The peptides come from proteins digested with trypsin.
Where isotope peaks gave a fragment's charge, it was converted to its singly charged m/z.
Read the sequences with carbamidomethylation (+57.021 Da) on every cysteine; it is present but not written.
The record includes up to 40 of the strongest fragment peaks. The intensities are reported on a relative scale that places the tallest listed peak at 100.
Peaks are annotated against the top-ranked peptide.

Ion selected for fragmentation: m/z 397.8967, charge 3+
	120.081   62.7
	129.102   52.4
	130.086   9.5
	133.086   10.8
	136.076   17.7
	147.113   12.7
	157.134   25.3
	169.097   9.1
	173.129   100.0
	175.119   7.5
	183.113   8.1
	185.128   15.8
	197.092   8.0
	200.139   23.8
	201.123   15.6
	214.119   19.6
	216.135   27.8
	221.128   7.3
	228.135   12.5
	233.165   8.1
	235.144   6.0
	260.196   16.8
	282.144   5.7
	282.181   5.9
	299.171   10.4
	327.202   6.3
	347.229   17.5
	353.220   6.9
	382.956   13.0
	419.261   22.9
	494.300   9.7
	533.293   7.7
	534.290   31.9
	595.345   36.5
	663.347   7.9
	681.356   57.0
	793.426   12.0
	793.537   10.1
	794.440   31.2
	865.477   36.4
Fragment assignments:
147.113  y1
419.261  y4
534.290  y5
681.356  y6
794.440  y7
865.477  y8
214.119  b2
327.202  b3
129.102  y1-H2O
130.086  y1-NH3
663.347  y6-H2O
197.092  b2-NH3
494.300  b5-NH3
299.171  int NLA
120.081  immonium F
Shortlist:
* VNLALFDGSKK, probability 99%
Formula: C54H90N14O16 | Theoretical neutral mass: 1190.6659 Da | Intensity explained: 47% | Residues the ladder does not order: V1-N2, G8-K10